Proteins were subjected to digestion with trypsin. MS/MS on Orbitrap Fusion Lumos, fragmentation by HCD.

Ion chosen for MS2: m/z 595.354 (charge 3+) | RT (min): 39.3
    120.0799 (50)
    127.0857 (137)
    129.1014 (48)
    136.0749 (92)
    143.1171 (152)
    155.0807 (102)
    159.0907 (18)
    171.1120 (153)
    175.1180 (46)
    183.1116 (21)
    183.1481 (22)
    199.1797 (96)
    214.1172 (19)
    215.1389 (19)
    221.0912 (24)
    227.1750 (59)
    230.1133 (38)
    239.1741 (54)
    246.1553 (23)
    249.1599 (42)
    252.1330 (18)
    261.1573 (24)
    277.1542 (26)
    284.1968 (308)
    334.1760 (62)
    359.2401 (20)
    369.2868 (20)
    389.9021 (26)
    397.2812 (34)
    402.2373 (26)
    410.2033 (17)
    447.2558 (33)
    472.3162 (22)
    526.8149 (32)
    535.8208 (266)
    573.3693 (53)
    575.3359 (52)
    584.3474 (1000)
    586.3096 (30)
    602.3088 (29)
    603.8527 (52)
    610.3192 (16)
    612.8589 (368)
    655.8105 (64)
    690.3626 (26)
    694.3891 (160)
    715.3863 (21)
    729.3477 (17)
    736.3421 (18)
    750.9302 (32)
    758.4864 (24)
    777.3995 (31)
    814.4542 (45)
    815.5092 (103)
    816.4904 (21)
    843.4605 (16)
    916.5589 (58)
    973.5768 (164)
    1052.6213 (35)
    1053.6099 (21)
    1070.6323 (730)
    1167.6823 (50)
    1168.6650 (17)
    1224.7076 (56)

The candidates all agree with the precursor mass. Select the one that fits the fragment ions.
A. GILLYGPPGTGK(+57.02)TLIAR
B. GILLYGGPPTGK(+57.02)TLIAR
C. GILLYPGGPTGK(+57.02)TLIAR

A, sequence GILLYGPPGTGK(+57.02)TLIAR. Ion types: b and y; matched: 19 for A, 17 for B and 17 for C.

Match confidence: 90%
Fragment ions: 584.3474 = y11 2+; 1070.6323 = y10; 612.8589 = y12 2+; 284.1968 = b3; 535.8208 = y10 2+; 973.5768 = y9; 694.3891 = y13 2+; 171.1120 = b2; 143.1171 = a2; 127.0857 = int. GP-CO; 815.5092 = y7; 155.0807 = int. GP; 199.1797 = int. IL-CO; 136.0749 = Imm-Y; 334.1760 = int. LYG; 227.1750 = int. IL; 916.5589 = y8; 1224.7076 = y12; 573.3693 = y5; 575.3359 = y11-H2O 2+; 603.8527 = y12-H2O 2+; 1167.6823 = y11; 175.1180 = y1; 249.1599 = int. LY-CO; 1052.6213 = y10-H2O; 397.2812 = b4; 526.8149 = y10-H2O 2+; 750.9302 = y14 2+; 277.1542 = int. LY; 221.0912 = int. YG; 758.4864 = y6; 246.1553 = y2; 1053.6099 = y10-NH3; 359.2401 = y3; 369.2868 = a4; 215.1389 = int. TL; 252.1330 = int. GPP; 410.2033 = int. PPGTG